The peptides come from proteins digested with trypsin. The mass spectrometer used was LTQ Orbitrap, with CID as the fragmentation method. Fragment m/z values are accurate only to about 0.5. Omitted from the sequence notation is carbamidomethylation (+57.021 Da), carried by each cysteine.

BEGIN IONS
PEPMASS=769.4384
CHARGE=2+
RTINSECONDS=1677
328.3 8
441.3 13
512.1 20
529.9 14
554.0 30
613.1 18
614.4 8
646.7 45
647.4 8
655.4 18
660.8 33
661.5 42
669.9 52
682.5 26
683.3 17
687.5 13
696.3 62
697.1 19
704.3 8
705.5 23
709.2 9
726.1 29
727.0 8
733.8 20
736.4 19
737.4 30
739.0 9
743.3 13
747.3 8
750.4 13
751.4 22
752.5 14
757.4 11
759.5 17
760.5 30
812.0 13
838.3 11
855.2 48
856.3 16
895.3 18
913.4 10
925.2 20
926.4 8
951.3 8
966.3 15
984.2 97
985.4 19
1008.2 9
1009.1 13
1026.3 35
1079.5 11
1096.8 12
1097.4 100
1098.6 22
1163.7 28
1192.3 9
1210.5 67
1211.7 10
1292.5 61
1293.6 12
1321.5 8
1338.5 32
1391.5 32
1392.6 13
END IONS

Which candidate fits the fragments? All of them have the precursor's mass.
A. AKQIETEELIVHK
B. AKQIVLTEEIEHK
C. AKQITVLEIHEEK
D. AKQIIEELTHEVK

D, i.e. AKQIIEELTHEVK. Matched b and y ion counts: 9 for A, 10 for B, 10 for C and 22 for D.

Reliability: 0.99
Ion assignments: 512.1 -> y4, 613.1 -> y5, 726.1 -> y6, 855.2 -> y7, 984.2 -> y8, 1097.4 -> y9, 1210.5 -> y10, 1338.5 -> y11, 669.9 -> y11++, 733.8 -> y12++, 554.0 -> b5, 925.2 -> b8, 1026.3 -> b9, 1292.5 -> b11, 646.7 -> b11++, 1391.5 -> b12, 696.3 -> b12++, 709.2 -> y6-NH3, 966.3 -> y8-H2O, 1321.5 -> y11-NH3, 727.0 -> y6 isotope, 856.3 -> y7 isotope, 926.4 -> b8 isotope, 985.4 -> y8 isotope, 1098.6 -> y9 isotope, 1211.7 -> y10 isotope, 1293.6 -> b11 isotope, 1392.6 -> b12 isotope